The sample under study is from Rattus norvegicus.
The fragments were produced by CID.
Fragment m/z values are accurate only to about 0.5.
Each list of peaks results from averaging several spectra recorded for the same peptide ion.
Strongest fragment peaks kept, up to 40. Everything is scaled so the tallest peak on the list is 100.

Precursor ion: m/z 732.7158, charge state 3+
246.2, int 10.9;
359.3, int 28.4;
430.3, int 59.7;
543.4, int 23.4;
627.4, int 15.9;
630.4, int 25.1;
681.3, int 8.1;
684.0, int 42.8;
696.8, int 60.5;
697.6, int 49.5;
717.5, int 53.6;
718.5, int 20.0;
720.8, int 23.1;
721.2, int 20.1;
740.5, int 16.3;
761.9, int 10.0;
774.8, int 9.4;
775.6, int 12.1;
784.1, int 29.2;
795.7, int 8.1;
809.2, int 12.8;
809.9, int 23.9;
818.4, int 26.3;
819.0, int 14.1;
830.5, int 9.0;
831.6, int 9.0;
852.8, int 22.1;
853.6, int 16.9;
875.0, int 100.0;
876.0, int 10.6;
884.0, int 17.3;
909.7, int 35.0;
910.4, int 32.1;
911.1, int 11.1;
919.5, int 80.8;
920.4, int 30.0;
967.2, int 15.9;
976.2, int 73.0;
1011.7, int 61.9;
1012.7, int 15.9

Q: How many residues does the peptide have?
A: 19 residues in total.

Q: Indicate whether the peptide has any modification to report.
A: Yes, the peptide carries carbamidomethylation on C2.

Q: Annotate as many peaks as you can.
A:
246.2  y2+
359.3  y3+
430.3  y4+
543.4  y5+
627.4  b10++
630.4  y6+
684.0  b11++
717.5  y7+
718.5  y7+ M+1
740.5  b12++
784.1  b13++
818.4  b14-H2O++
830.5  y8+
875.0  b15-H2O++
884.0  b15++
910.4  b7+
919.5  b16++
967.2  b17-H2O++
976.2  b17++
1011.7  b18++

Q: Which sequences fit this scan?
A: EC[Carbamidomethyl]EQILHDVELLSSLALAR (99%)